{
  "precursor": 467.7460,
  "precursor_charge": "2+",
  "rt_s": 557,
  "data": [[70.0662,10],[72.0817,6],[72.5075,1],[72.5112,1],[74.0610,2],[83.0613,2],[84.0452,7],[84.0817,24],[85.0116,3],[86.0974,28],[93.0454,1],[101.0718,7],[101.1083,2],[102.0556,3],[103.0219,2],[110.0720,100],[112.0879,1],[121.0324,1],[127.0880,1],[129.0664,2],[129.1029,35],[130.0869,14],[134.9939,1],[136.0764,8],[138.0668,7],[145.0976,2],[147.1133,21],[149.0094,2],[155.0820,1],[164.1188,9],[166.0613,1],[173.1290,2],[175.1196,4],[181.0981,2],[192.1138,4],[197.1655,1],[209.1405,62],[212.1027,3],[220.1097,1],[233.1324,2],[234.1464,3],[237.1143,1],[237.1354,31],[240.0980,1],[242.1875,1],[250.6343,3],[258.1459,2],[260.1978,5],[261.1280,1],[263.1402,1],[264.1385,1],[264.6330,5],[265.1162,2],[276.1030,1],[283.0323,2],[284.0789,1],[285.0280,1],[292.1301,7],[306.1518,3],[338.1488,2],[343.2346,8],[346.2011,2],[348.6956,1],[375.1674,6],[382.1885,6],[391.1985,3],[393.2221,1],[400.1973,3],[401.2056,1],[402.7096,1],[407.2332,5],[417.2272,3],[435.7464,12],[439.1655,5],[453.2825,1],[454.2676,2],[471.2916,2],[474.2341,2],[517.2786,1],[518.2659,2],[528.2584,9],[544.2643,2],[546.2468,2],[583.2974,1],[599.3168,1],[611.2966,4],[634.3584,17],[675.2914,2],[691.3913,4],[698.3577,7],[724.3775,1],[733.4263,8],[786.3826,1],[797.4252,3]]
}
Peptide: HVYQM[Oxidation]LK - 0.99
Precursor error: +3.4 ppm
Explained intensity: 79%
Bond coverage: 6 of 6
Precursor neutral mass: 933.477 Da
Fragment matches: 110.0720 (immonium H), 209.1405 (a2), 129.1029 (y1-H2O), 237.1354 (b2), 86.0974 (immonium L/I), 84.0817 (immonium K-NH3), 147.1133 (y1), 634.3584 (y5-CH4SO), 130.0869 (y1-NH3), 435.7464 (parent-CH4SO++), 528.2584 (b4), 136.0764 (immonium Y), 733.4263 (y6-CH4SO), 343.2346 (y3-CH4SO), 101.0718 (immonium Q), 292.1301 (internal YQ), 698.3577 (y5), 84.0452 (immonium Q-NH3), 382.1885 (b3-H2O), 72.0817 (immonium V), 264.6330 (b4++), 260.1978 (y2), 439.1655 (internal YQM[Oxidation]), 407.2332 (y3), 611.2966 (b5-CH4SO), 400.1973 (b3), 391.1985 (internal VYQ), 797.4252 (y6), 101.1083 (immonium K), 338.1488 (b5++), 471.2916 (y4-CH4SO), 233.1324 (internal M[Oxidation]L-CO), 518.2659 (y4-NH3), 675.2914 (b5), 261.1280 (internal M[Oxidation]L), 242.1875 (y2-H2O), 276.1030 (internal QM[Oxidation]), 263.1402 (internal VY), 724.3775 (b6-CH4SO), 517.2786 (y4-H2O)

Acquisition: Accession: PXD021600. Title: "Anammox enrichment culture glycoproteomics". Species in the dataset: Candidatus Kuenenia stuttgartensis and Candidatus Brocadia sapporoensis. The study characterises the surface-layer protein glycosylation of anammox bacteria, mainly Ca. Kuenenia stuttgartiensis, using a new untargeted glycoproteomics approach that bins glycan masses from high-resolution shotgun proteomics data. Enrichment culture biomass and a gel-isolated putative surface-layer protein of Ca. Brocadia sapporoensis were analysed. Conditions of this sample: material: enrichment culture biomass. Proteolysis was carried out with trypsin. Precursors were fragmented using HCD; instrument: Q Exactive.